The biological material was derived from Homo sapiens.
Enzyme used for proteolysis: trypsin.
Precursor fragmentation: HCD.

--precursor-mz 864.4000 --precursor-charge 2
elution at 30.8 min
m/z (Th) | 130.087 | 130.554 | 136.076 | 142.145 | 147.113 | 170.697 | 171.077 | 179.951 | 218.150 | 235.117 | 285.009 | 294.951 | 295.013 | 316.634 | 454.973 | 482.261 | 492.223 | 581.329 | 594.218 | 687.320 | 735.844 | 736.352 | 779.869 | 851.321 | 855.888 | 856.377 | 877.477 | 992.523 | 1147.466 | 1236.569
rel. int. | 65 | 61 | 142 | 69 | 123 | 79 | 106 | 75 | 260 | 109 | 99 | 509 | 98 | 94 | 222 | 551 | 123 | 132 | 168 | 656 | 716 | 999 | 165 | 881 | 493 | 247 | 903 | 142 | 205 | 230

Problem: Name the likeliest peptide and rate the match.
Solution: (+42.01)-QSPHDEDPQAVTYAK
Assignment confidence: 99%
Not ruled out: n/a

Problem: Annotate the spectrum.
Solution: 147.113 is y1; 218.150 is y2; 482.261 is y4; 581.329 is y5; 877.477 is y8; 1236.569 is y11; 687.320 is y12 2+; 735.844 is y13 2+; 171.077 is b1; 492.223 is b4; 851.321 is b7; 1147.466 is b10; 130.087 is y1-NH3; 855.888 is precursor-NH3 2+; 235.117 is internal-PH; 594.218 is internal-PHDED; 136.076 is Y immonium; 736.352 is y13 2+ 13C

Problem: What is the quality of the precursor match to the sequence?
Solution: Calculated m/z 864.3972 implies an error of +3.2 ppm.

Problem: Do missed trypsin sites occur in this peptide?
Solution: No.